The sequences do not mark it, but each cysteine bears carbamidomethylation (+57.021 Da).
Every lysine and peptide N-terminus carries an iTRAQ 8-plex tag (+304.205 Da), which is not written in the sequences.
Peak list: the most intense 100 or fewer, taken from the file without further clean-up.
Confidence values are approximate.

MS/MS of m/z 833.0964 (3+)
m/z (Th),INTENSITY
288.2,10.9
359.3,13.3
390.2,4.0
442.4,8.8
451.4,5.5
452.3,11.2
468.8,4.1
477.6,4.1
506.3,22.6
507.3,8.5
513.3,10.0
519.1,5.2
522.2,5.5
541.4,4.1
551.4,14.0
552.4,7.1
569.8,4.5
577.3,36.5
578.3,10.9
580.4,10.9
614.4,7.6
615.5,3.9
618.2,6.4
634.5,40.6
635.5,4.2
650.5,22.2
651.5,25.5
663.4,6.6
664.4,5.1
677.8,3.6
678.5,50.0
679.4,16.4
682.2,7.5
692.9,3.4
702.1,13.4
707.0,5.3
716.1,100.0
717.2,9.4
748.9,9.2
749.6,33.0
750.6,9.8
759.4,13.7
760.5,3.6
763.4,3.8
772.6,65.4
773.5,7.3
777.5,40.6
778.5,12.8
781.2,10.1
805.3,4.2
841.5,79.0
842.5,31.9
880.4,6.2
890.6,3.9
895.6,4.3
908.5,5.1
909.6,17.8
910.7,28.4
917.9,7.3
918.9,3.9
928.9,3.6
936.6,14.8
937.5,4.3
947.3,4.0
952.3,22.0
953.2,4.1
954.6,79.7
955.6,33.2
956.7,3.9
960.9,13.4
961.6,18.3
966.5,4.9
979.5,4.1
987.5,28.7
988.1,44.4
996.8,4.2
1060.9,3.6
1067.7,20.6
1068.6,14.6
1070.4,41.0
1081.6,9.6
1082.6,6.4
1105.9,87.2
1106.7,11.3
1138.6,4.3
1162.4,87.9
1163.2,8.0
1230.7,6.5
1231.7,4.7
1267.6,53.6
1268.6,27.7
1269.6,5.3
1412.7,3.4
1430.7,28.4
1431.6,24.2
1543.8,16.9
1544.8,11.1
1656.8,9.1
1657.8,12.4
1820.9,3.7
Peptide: FVVVCGDGEYIIYTAM[Oxidation]ALR
Conf.: 0.99
Modifications: oxidation on M16; Monoisotopic mass: 2496.2700 Da; Intensity explained: 75%; Source protein: Coatomer subunit beta' (Copb2, O35142); Position in protein: 366-384
Fragment annotation:
ion	m/z
y2	288.2
y3	359.3
y4	506.3
y5	577.3
y6	678.5
y7	841.5
y8	954.6
y9	1067.7
y10	1230.7
b1	452.3
b2	551.4
b3	650.5
b4	749.6
b5	909.6
b6	966.5
b7	1081.6
b8	1138.6
b9	1267.6
b9++	634.5
b10	1430.7
b10++	716.1
b11	1543.8
b11++	772.6
b12	1656.8
b13++	910.7
b14++	960.9
b15++	996.8
b16++	1070.4
b17++	1105.9
b18++	1162.4
y8-H2O	936.6
b10-H2O	1412.7
b10-H2O++	707.0
b11-H2O++	763.4
b14-H2O++	952.3
b15-H2O++	987.5
y4 isotope	507.3
y5 isotope	578.3
y6 isotope	679.4
b4 isotope	750.6
y7 isotope	842.5
y8 isotope	955.6
y9 isotope	1068.6
b7 isotope	1082.6
y10 isotope	1231.7
b9 isotope	1268.6
b10 isotope	1431.6
b11 isotope	1544.8

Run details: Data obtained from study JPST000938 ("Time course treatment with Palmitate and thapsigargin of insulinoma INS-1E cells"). The origin of the sample is Rattus rattus. Recorded for this sample: material: INS-1E insulinoma cells; strain: INS-1E. Digestion of the proteins employed trypsin. Acquired on LTQ Orbitrap Velos with CID. Fragment masses are of low resolution, good to about 0.5 m/z.